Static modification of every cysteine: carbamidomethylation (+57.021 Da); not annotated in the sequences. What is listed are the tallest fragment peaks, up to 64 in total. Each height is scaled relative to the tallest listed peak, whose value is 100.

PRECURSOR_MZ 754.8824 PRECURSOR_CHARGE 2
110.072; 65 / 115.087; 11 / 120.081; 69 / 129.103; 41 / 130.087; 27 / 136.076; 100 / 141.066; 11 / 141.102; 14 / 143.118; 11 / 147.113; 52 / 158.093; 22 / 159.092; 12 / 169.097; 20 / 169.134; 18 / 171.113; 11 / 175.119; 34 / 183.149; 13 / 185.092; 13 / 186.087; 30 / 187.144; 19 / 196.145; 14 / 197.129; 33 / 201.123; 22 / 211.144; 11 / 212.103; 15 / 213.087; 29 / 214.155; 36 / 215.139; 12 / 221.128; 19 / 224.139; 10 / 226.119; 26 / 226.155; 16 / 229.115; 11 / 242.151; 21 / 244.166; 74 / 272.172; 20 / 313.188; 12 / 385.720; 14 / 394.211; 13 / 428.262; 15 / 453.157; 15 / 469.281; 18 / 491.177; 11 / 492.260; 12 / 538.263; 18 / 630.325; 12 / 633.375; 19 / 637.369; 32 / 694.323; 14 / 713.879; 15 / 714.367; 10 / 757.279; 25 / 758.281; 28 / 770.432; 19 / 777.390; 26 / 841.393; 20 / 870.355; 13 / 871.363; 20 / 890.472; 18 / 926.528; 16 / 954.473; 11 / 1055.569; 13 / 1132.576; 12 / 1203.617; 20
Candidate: QLANQLFSDLGM(ox)R, probability 0.99
Elemental formula: C64H105N19O21S
Calculated mass: 1507.7453 Da
Share of listed intensity explained: 27%
Bonds covered: 7 of 12
Marked peaks:
120.081	immonium F
158.093	y1-NH3
175.119	y1
214.155	a2
224.139	b2-H2O
242.151	b2
313.188	b3
428.262	y4-CH4SO
492.260	y4
538.263	b5-NH3
630.325	y6-CH4SO
694.323	y6
777.390	y7-CH4SO
841.393	y7
890.472	y8-CH4SO
954.473	y8
1132.576	y10-CH4SO
1203.617	y11-CH4SO

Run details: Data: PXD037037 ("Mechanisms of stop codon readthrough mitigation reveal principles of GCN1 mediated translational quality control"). Organisms in this study: Caenorhabditis elegans and Homo sapiens. Proteolytic enzyme: trypsin. Setup: Q Exactive HF, HCD.